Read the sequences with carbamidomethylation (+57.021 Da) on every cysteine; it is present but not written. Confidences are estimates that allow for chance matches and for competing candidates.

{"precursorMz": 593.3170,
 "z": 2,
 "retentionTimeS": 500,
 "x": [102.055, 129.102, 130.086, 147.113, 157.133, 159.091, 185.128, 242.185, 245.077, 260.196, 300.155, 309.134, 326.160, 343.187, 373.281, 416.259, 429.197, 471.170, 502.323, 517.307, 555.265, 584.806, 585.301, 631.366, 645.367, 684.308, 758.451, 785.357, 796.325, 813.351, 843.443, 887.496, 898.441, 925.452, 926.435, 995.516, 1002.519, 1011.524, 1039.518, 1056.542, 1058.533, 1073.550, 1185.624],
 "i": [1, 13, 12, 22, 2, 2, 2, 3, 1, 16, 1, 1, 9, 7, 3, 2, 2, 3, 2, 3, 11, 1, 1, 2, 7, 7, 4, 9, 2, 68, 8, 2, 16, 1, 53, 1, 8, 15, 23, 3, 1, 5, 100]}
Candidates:
1. WRPDEEILK (near certain, 99%)
PTMs: none | Chemical formula: C54H84N14O16 | Monoisotopic mass: 1184.6190 Da | Intensity explained: 90% | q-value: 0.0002 | Observed mass: 1184.619 Da | Order not shown by the fragments: W1-R2, P3-D4
Ions assigned: y1 = 147.11 | y2 = 260.20 | y3 = 373.28 | y4 = 502.32 | y5 = 631.37 | y7 = 843.44 | b2 = 343.19 | b4 = 555.27 | b5 = 684.31 | b6 = 813.35 | b7 = 926.44 | b8 = 1039.52 | y1-H2O = 129.10 | y1-NH3 = 130.09 | y2-H2O = 242.19 | b2-NH3 = 326.16 | b6-NH3 = 796.33 | a6 = 785.36 | a7 = 898.44 | a8 = 1011.52 | prec-NH3++ = 584.81 | prec = 1185.62 | int. DE = 245.08 | int. PDEE = 471.17 | imm(E) = 102.06 | imm(W) = 159.09

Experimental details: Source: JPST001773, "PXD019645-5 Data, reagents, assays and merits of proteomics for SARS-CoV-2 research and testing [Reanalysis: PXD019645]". Digestion: trypsin. Spectrometer: Orbitrap Fusion Lumos.